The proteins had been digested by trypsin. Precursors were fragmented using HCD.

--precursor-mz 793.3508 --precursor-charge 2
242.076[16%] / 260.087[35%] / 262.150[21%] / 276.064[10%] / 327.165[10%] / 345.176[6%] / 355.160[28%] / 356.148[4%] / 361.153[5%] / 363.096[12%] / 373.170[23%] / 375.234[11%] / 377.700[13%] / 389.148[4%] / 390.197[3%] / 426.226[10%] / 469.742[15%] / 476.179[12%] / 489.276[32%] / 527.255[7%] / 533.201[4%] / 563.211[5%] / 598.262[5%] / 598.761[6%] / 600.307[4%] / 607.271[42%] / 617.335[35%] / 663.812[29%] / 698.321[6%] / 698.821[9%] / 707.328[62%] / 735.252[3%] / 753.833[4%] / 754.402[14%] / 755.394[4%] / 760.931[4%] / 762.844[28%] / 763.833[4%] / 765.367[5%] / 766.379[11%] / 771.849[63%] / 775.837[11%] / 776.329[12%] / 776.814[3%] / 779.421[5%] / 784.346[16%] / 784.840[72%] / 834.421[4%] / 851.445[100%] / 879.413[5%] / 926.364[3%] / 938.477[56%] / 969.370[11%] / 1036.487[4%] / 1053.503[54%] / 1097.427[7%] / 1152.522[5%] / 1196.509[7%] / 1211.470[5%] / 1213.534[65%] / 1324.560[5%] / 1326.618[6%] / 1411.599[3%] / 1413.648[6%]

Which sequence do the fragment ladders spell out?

The precursor m/z of 793.3508 at charge 2+ translates to a neutral mass of 1584.687 Da.

From the C-terminus, the y series, with water plus one proton (19.018) as its origin:
y2 262.150: +243.132 = a gap (could be D + K, or R + S, in either order)
y3 375.234: +113.084 = L/I
y4 489.276: +114.042 = N
y5 617.335: +128.059 = Q
y7 851.445: +234.110 = a gap (could be A + Y, or F + S, or H + P, in either order)
y8 938.477: +87.032 = S
y9 1053.503: +115.026 = D
y10 1213.534: +160.031 = C(+57.02)
y11 1326.618: +113.084 = L/I
y12 1413.648: +87.030 = S
MH+ - last y ion: 172.05 = a gap (could be D + G, in either order)

Take a proton (1.007) as the start and read the b series from the N-terminus:
b2 260.087: +259.080 = a gap (could be C(+57.02) + V, or M + Q, in either order)
b3 373.170: +113.083 = L/I
b4 533.201: +160.031 = C(+57.02)
b6 735.252: +202.051 = a gap (could be D + S, in either order)
b8 969.370: +234.118 = a gap (could be A + Y, or F + S, or H + P, in either order)
b9 1097.427: +128.057 = Q
b10 1211.470: +114.043 = N
b11 1324.560: +113.090 = L/I
From: last b ion; to: whole peptide (MH+ - H2O); difference: 243.12 = a gap (could be D + K, or R + S, in either order)

Reading, N- to C-terminus: [172.05 Da]SLC[Carbamidomethyl]DS[234.118 Da]QNL[243.132 Da] (unresolved stretches are given as masses). I and L are not distinguished.

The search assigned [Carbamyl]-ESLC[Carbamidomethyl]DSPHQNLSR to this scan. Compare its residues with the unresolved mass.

Gap 172.05 -> [Carbamyl]-E (172.048)
Gap 234.118 -> PH (234.112)
Gap 243.132 -> SR (243.133)
Whole peptide: calculated 1584.695 Da, measured 1584.687.

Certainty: 0.99
Fragment annotation:
b2-H2O	242.076
b2	260.087
y2	262.150
int(C[Carbamidomethyl]D)	276.064
a3	345.176
b3-H2O	355.160
int(SLC[Carbamidomethyl])	361.153
int(C[Carbamidomethyl]DS)	363.096
b3	373.170
y3	375.234
y6^2	377.700
int(LC[Carbamidomethyl]D)	389.148
y7^2	426.226
y8^2	469.742
b8-H2O^2	476.179
y4	489.276
y9^2	527.255
b4	533.201
y10-H2O^2	598.262
y10-NH3^2	598.761
y5-NH3	600.307
y10^2	607.271
y5	617.335
y11^2	663.812
y12-H2O^2	698.321
y12-NH3^2	698.821
y12^2	707.328
b6	735.252
precursor-H2O^2	784.346
precursor-NH3^2	784.840
y7-NH3	834.421
y7	851.445
y8	938.477
b8	969.370
y9	1053.503
b9	1097.427
y10-NH3	1196.509
b10	1211.470
y10	1213.534
b11	1324.560
y11	1326.618
y12	1413.648